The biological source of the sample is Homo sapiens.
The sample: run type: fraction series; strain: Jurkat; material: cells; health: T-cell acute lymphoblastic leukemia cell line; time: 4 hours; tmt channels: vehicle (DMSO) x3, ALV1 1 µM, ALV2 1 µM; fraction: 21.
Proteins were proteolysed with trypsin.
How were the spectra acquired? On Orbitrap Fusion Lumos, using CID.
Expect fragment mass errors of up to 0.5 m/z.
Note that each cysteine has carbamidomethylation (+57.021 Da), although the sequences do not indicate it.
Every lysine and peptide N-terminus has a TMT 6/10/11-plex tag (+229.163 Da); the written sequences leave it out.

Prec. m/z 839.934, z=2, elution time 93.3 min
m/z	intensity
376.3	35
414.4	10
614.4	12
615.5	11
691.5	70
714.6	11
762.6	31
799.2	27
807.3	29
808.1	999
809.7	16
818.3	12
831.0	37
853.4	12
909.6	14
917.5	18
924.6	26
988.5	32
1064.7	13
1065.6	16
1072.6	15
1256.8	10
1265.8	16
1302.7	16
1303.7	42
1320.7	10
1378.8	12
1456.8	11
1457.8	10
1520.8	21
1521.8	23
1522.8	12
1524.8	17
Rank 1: ETM[Oxidation]YFAPSMK - 90%
Formula: C70[13C]8H121N13[15N]2O21S2; Theoretical neutral mass: 1677.8512 Da; Explained intensity: 14%; Bond coverage: 3 of 9; Protein: H/ACA ribonucleoprotein complex non-core subunit NAF1 (NAF1, Q96HR8); Position in protein: 271-280; Taxon: Homo sapiens; Measured neutral mass: 1677.853 Da; Residues whose order the peaks leave open: E1-F5, P7-M9
Peaks accounted for: y(1) 376.3, y(4) 691.5, y(5) 762.6, prec-H2O²⁺ 831.0, b(5) 917.5, b(6) 988.5